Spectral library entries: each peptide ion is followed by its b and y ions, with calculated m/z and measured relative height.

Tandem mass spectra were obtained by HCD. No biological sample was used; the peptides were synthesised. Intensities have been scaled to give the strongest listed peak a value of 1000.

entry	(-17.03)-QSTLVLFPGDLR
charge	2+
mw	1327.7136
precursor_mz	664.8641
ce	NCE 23
175.119 (rel. 10) "y1"
288.203 (rel. 90) "y2"
300.119 (rel. 20) "b3"
352.690 (rel. 10) "y6²⁺"
413.203 (rel. 720) "b4"
458.766 (rel. 20) "y8²⁺"
460.251 (rel. 20) "y4"
512.271 (rel. 920) "b5"
557.304 (rel. 930) "y5"
625.356 (rel. 520) "b6"
704.373 (rel. 780) "y6"
772.424 (rel. 90) "b7"
817.457 (rel. 1000) "y7"
916.525 (rel. 190) "y8"

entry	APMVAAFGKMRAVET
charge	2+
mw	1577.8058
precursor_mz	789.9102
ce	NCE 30
169.097 (rel. 286) "b2"
300.138 (rel. 543) "b3"
399.206 (rel. 657) "b4"
470.243 (rel. 514) "b5"
519.774 (rel. 57) "y9²⁺"
541.280 (rel. 286) "b6"
555.292 (rel. 57) "y10²⁺"
575.315 (rel. 114) "y5"
580.807 (rel. 143) "b11²⁺"
590.811 (rel. 143) "y11²⁺"
616.326 (rel. 143) "b12²⁺"
640.345 (rel. 257) "y12²⁺"
665.860 (rel. 257) "b13²⁺"
688.349 (rel. 143) "b7"
705.865 (rel. 171) "y13²⁺"
706.355 (rel. 229) "y6"
730.381 (rel. 400) "b14²⁺"
745.370 (rel. 57) "b8"
754.392 (rel. 543) "y14²⁺"
834.450 (rel. 143) "y7"
873.465 (rel. 29) "b9"
891.472 (rel. 714) "y8"
1004.506 (rel. 29) "b10"
1038.540 (rel. 657) "y9"
1109.577 (rel. 714) "y10"
1180.614 (rel. 1000) "y11"
1279.683 (rel. 257) "y12"
1330.712 (rel. 29) "b13"
1410.723 (rel. 200) "y13"

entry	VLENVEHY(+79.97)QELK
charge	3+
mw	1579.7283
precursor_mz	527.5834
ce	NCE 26
147.113 (rel. 50) "y1"
213.160 (rel. 170) "b2"
260.197 (rel. 60) "y2"
456.245 (rel. 20) "b4"
513.718 (rel. 20) "y7²⁺"
563.252 (rel. 30) "y8²⁺"
620.274 (rel. 180) "y9²⁺"
684.795 (rel. 1000) "y10²⁺"
741.337 (rel. 920) "y11²⁺"
760.328 (rel. 10) "y5"
897.387 (rel. 30) "y6"
1026.429 (rel. 20) "y7"

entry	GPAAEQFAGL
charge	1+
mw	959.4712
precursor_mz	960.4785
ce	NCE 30
155.081 (rel. 200) "b2"
189.123 (rel. 230) "y2"
226.119 (rel. 780) "b3"
260.160 (rel. 170) "y3"
297.156 (rel. 800) "b4"
407.229 (rel. 230) "y4"
426.198 (rel. 910) "b5"
535.287 (rel. 320) "y5"
554.257 (rel. 1000) "b6"
701.325 (rel. 780) "b7"
772.362 (rel. 500) "b8"
829.384 (rel. 220) "b9"